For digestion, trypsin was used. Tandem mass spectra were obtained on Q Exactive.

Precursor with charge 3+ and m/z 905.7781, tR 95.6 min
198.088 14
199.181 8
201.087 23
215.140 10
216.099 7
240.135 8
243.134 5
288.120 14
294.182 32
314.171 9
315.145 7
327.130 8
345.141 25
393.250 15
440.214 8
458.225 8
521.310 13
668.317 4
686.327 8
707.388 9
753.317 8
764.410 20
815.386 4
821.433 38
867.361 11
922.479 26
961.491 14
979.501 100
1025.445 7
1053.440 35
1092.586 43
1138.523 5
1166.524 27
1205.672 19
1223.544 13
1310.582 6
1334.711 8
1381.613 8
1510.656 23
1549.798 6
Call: SAPTHGSDNWLGSAEIIGTGGWQVFK (confidence 99%)
PTMs: none
Monoisotopic mass: 2714.3089 Da
Bond coverage: 17 of 25
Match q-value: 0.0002
Measured neutral mass: 2714.312 Da
Order not shown by the fragments: S1-D8, F25-K26
Identified fragments: y2 294.182, y3 393.250, y4 521.310, y5 707.388, y6 764.410, y7 821.433, y8 922.479, y9 979.501, y10 1092.586, y11 1205.672, y12 1334.711, y15 1549.798, b8 753.317, b9 867.361, b10 1053.440, b11 1166.524, b12 1223.544, b13 1310.582, b14 1381.613, b15 1510.656, y9-H2O 961.491, a10 1025.445, a11 1138.523, internal-GSA-H2O 198.088, internal-AE 201.087, internal-EI-CO 215.140, internal-GSA 216.099, internal-EI 243.134, internal-SAE 288.120, internal-AEI 314.171, internal-WQ 315.145, internal-GSAE 345.141